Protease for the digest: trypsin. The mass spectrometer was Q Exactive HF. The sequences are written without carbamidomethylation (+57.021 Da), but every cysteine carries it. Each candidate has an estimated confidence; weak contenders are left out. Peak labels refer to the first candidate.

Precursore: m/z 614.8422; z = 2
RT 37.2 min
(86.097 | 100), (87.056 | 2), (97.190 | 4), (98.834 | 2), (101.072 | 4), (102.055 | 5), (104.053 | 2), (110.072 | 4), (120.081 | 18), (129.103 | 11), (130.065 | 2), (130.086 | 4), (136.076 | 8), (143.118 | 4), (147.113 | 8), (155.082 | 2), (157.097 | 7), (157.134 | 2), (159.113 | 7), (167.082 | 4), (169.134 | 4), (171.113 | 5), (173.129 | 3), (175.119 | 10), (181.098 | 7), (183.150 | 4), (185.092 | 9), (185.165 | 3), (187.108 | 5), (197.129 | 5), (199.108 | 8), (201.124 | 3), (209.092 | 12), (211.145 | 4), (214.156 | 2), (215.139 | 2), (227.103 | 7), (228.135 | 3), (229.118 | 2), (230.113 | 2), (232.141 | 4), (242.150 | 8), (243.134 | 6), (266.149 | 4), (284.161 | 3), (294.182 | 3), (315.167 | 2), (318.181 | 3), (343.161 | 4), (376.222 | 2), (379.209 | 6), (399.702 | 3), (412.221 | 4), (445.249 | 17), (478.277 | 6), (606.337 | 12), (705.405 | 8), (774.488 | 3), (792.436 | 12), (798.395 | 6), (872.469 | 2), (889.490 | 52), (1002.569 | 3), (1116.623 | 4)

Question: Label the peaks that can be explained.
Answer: 86.097 [immonium L/I]; 889.490 [y8+]; 120.081 [immonium F]; 445.249 [y8++]; 209.092 [b2-H2O+]; 792.436 [y7+]; 606.337 [y5+]; 175.119 [y1+]; 185.092 [int(PS)]; 705.405 [y6+]; 199.108 [a2+]; 159.113 [int(SV-CO)]; 157.097 [int(PS-CO)]; 227.103 [b2+]; 478.277 [y4+]; 379.209 [y3+]; 102.055 [a1+]; 187.108 [int(SV)]; 183.150 [int(PI-CO)]; 232.141 [y2+]; 167.082 [int(PS-H2O)]; 266.149 [int(PSV-H2O)]; 412.221 [int(PSVQ)]; 101.072 [immonium Q]; 211.145 [int(PI)]; 1002.569 [y9+]; 284.161 [int(PSV)]; 228.135 [int(VQ)]; 315.167 [int(SVQ)]; 872.469 [y8-NH3+]

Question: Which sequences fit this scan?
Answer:
  EPIPSVQVFGR: near certain, 99%

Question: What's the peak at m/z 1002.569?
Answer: Identity of m/z 1002.569: y9+ - the last 9 residues (IPSVQVFGR), charge 1+.